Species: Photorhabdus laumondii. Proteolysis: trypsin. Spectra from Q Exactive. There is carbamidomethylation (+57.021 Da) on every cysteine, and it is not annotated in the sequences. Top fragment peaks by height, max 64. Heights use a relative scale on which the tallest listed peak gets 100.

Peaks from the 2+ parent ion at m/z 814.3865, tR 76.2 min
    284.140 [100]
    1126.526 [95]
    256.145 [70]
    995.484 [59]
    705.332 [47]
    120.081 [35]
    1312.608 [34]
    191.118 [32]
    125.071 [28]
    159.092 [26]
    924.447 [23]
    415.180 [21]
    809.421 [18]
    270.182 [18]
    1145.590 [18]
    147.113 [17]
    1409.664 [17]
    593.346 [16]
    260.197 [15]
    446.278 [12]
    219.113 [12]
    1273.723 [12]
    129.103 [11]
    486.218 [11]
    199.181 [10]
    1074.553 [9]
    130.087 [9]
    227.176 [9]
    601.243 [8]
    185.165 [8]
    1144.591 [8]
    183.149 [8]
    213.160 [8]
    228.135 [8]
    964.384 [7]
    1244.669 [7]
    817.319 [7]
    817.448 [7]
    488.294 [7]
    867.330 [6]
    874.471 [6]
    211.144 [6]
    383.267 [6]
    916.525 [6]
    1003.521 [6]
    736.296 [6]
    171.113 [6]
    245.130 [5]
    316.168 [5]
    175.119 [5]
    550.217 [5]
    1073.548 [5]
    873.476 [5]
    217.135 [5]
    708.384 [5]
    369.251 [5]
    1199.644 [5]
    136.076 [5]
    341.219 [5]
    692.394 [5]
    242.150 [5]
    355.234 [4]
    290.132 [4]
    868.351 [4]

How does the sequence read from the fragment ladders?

A neutral mass of 1626.758 Da follows from the precursor at m/z 814.3865 with charge 2+.

y series, read from the C-terminus, starting from water plus a proton (19.018):
y1 147.113: +128.095 = K
y2 260.197: +113.084 = L/I
y3 446.278: +186.081 = W
y4 593.346: +147.068 = F
y6 809.421: +216.075 = a gap that may be D + T, or E + S (this step gives no order)
y7 924.447: +115.026 = D
y8 995.484: +71.037 = A
y9 1126.526: +131.042 = M
y10 1312.608: +186.082 = W
y11 1409.664: +97.056 = P
End of the y ladder to MH+: 218.10 = a gap that may be A + F (this step gives no order)

b ladder (N-terminus first), start = proton (1.007):
b2 219.113: +218.106 = a gap that may be A + F (this step gives no order)
b3 316.168: +97.055 = P

These singly charged ions give only part of the sequence: {218.106}PWMAD{216.075}FWLK. Any L could be I.

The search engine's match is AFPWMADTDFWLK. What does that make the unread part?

218.106 = AF (calculated 218.106)
216.075 = TD (calculated 216.075)
Calculated mass 1626.754 Da; observed 1626.758 Da.

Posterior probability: 99%
Assigned peaks: 120.08: imm. F; 129.10: y1-H2O+; 130.09: y1-NH3+; 147.11: y1+; 159.09: imm. W; 191.12: a2+; 217.14: internal FP-CO; 219.11: b2+; 245.13: internal FP; 256.15: internal PW-CO; 260.20: y2+; 284.14: internal PW; 316.17: b3+; 415.18: internal PWM; 446.28: y3+; 486.22: internal PWMA; 593.35: y4+; 601.24: internal PWMAD; 705.33: y11++; 809.42: y6+; 924.45: y7+; 995.48: y8+; 1126.53: y9+; 1312.61: y10+; 1409.66: y11+
Further peaks fit a co-eluting peptide: IIQPFLVDITPLMK [z=2] - 227.18: b2+; 355.23: b3+; 488.29: y4+; 817.45: y7+; 916.53: y8+; 1273.72: y11+